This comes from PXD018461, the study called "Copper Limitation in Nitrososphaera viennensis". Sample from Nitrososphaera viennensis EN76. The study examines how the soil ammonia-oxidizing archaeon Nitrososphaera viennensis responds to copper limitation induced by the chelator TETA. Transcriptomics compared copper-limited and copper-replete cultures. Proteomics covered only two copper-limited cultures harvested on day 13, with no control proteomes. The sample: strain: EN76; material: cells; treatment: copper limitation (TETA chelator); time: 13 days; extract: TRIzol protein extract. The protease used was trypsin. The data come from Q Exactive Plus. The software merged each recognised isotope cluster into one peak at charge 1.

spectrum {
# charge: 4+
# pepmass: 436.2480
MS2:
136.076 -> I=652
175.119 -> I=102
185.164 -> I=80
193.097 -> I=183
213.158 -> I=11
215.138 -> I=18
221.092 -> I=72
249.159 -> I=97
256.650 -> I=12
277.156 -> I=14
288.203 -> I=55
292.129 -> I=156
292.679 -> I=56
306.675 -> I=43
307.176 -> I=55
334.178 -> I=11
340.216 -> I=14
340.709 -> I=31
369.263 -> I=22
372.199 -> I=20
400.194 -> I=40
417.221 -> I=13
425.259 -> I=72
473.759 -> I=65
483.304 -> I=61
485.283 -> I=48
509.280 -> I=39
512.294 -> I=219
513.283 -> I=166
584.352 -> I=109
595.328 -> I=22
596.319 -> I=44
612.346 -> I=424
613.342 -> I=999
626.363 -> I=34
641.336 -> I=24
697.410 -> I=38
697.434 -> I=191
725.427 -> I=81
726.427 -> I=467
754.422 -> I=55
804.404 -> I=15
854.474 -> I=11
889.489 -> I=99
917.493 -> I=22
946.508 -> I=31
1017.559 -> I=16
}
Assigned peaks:
175.12: y1
288.20: y2
425.26: y3
512.29: y4
256.65: y4^2
613.34: y5
307.18: y5^2
726.43: y6
889.49: y7
946.51: y8
473.76: y8^2
1017.56: y9
509.28: y9^2
213.16: b2
369.26: b3
483.30: b4
612.35: b5
306.68: b5^2
725.43: b6
596.32: y5-NH3
595.33: b5-NH3
185.16: a2
584.35: a5
697.43: a6
193.10: int(GY-CO)
215.14: int(IT)
221.09: int(GY)
249.16: int(YI-CO)
277.16: int(YI)
292.13: int(AGY)
334.18: int(GYI)
400.19: int(RNE)
136.08: imm. Y
Candidate: VLRNELAGYITSHLR
Certainty: 99%
Lower-ranked matches: none
PTMs: none
Molecular formula: C77H128N24O22
Calculated monoisotopic mass: 1740.9635 Da
Backbone bonds with an ion: 13 of 14
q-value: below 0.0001
Neutral mass: 1740.963 Da